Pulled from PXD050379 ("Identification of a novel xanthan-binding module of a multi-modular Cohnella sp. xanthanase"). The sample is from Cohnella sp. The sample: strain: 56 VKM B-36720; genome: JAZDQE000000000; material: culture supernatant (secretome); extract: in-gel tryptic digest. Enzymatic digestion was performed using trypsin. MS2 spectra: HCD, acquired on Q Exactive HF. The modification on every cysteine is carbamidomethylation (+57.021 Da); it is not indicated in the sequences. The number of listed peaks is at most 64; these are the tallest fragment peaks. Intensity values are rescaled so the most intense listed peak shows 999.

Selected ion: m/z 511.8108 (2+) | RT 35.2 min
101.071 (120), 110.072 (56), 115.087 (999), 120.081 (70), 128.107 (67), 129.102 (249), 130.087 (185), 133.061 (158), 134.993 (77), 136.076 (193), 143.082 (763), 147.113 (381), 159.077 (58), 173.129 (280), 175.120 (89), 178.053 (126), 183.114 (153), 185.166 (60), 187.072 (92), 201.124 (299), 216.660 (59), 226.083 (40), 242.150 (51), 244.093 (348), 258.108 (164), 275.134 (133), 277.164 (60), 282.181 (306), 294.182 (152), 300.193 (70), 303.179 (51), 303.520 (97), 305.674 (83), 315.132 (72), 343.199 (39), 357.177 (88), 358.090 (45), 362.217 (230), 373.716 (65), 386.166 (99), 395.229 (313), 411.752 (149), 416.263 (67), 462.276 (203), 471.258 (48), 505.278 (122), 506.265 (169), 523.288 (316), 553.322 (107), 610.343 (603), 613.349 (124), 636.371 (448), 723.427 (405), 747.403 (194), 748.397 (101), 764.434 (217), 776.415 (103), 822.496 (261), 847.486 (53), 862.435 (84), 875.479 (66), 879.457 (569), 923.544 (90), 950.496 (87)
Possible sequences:
#1 VTVLGHIQR (99%)
Modified residues: none | Explained intensity: 32% | Bonds covered: 8 of 8 | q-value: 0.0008 | Stretches of unproven order: none
Fragment ions: {"Q immonium": 101.07, "H immonium": 110.07, "a2": 173.13, "y1": 175.12, "b2-H2O": 183.11, "b2": 201.12, "y4 2+": 277.16, "b3-H2O": 282.18, "b3": 300.19, "y2": 303.18, "y5 2+": 305.67, "y6 2+": 362.22, "y7 2+": 411.75, "y3": 416.26, "y8 2+": 462.28, "y4": 553.32, "y5": 610.34, "y6": 723.43, "y7": 822.50, "y8": 923.54}
Probable co-eluting peptide: AADQIQTFK [z=2] - b2 143.08, y1 147.11, b3 258.11, y2 294.18, b4 386.17, y3 395.23, y4 523.29, y5 636.37, y6 764.43, y7 879.46, y8 950.50